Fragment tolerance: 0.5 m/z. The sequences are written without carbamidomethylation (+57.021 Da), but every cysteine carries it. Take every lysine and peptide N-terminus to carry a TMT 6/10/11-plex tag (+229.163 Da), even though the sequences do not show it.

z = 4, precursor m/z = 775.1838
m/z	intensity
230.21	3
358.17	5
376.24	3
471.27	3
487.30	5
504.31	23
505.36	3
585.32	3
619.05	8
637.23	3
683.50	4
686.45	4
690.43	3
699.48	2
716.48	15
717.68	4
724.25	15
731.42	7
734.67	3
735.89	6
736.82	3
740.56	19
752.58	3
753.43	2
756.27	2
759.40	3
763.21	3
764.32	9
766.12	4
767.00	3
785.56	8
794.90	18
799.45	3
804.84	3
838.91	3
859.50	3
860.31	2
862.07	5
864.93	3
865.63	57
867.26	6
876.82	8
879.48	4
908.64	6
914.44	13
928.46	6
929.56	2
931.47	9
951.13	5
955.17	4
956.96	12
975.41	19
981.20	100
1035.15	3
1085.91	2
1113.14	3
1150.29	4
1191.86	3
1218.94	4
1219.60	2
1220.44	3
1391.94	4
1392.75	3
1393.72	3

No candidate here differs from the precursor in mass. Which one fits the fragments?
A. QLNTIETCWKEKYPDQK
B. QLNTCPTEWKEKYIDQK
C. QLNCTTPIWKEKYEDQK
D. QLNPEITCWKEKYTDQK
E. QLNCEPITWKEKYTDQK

Option A. Compare the matched b and y ions: 32 for A, 14 for B, 14 for C, 15 for D and 16 for E.

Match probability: 99%
Peak identities: 376.24: y1, 471.27: b2, 487.30: y2-NH3, 504.31: y2, 505.36: y2 isotope, 585.32: b3, 619.05: y6 2+, 686.45: b4, 716.48: y4, 724.25: y11 3+, 740.56: b12 3+, 794.90: b13 3+, 799.45: b5, 862.07: y8 2+, 865.63: b15 3+, 879.48: y5, 914.44: y16 3+, 928.46: b6, 929.56: b6 isotope, 931.47: b11 2+, 955.17: y9 2+, 1035.15: y10 2+, 1150.29: y12 2+